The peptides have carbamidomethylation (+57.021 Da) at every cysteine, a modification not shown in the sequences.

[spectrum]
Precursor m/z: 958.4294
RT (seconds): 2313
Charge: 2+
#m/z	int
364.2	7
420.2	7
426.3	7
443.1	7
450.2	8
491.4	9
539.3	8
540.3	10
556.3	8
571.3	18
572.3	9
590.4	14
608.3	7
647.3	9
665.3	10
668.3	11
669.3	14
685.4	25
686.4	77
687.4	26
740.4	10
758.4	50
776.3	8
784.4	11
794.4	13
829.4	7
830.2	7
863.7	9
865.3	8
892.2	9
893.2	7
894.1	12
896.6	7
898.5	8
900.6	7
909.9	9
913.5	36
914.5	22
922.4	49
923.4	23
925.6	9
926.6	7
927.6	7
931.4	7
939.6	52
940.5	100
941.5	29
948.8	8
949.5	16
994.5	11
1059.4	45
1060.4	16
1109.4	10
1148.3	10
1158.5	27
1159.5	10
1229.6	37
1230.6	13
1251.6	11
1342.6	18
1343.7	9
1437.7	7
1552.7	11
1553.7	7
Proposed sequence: EEMALLAVHGAEGEDGCK - high, 99%
PTMs: only the fixed ones; Formula: C78H126N22O30S2; Theoretical neutral mass: 1914.8452 Da; Mass error: -0.5 ppm; From protein: protein disulfide-isomerase (CHLRE_07g326600v5, A0A2K3DJK2); Position in protein: 260-277; Precursor neutral mass: 1914.844 Da
Explained peaks: {"364.2": "y_3", "608.3": "y_5", "665.3": "y_6", "794.4": "y_7", "865.3": "y_8", "922.4": "y_9", "1059.4": "y_10", "1158.5": "y_11", "1229.6": "y_12", "1342.6": "y_13", "894.1": "y_17^2+", "687.4": "b_6", "758.4": "b_7", "994.5": "b_9", "1251.6": "b_12", "1552.7": "b_15", "647.3": "y_6-H2O", "776.3": "y_7-H2O", "443.1": "b_4-H2O", "556.3": "b_5-H2O", "669.3": "b_6-H2O", "740.4": "b_7-H2O", "949.5": "precursor-H2O^2+", "923.4": "y_9 13C", "1060.4": "y_10 13C", "1159.5": "y_11 13C", "1230.6": "y_12 13C", "1343.7": "y_13 13C", "1553.7": "b_15 13C"}

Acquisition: The sample under study is from Chlamydomonas reinhardtii. The sample: run type: fraction series; material: whole cells; fraction: 50. The peptides result from digestion with trypsin. Fragmentation = CID. Low-resolution MS/MS; allow 0.5 m/z on fragment masses.